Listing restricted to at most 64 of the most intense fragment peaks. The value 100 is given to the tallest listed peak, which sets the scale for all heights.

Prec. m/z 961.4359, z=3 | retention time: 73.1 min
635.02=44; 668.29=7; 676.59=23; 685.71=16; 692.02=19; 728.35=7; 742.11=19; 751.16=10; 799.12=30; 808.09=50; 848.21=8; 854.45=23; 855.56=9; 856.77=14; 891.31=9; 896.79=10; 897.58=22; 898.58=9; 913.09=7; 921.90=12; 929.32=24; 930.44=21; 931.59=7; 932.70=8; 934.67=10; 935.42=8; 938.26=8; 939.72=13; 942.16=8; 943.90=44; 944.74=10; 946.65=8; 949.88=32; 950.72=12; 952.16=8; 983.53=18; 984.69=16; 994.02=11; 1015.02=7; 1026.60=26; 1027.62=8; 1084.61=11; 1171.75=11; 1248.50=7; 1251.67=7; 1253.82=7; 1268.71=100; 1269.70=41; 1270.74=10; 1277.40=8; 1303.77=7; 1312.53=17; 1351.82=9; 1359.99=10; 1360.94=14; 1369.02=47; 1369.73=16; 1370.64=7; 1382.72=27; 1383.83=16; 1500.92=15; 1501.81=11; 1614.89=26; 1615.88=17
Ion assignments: 854.45 [y7], 983.53 [y8 +E], 1084.61 [y9 +T], 1171.75 [y10 +S], 1382.72 [y12 +NP], 692.02 [y12²⁺], 929.32 [y17²⁺], 897.58 [b8], 1026.60 [b9 +E], 1369.73 [b13], 685.71 [b13²⁺], 1500.92 [b14 +M], 751.16 [b14²⁺], 856.77 [b16²⁺ +NP], 1015.02 [b19²⁺ +STE], 1369.02 [b25²⁺], 676.59 [b13-H2O²⁺], 742.11 [b14-H2O²⁺], 635.02 [b12²⁺ or y11²⁺], 799.12 [b15-H2O²⁺ or y14-H2O²⁺], 808.09 [y14²⁺ or b15²⁺], 1268.71 [y11 or b12], 1614.89 [y14 or b15], 855.56 [y7 isotope], 898.58 [b8 isotope], 1027.62 [b9 isotope], 1370.64 [b13 isotope], 1383.83 [y12 isotope], 1501.81 [b14 isotope]
Best hit: DFGVDHIIEGGQTMNPSTEDFM[Oxidation]NAIK 99%
Modified residues: oxidation on M22
Monoisotopic mass: 2881.2899 Da
Precursor error: -1.4 ppm
Intensity explained: 60%
Cleavages seen: 9 of 25

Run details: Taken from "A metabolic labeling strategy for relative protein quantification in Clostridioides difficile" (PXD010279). The biological source of the sample is Clostridioides difficile 630. Sample conditions: strain: 630Δerm; material: cells; extract: cytosolic protein fraction; medium: brain heart infusion (BHI) complex medium; time: late exponential phase; internal standard: 15N-labelled cells grown on 15N-CDCM. The digestion used trypsin. Instrument: LTQ Orbitrap Velos; fragmentation: CID. MS2 resolution: low (0.5 m/z tolerance).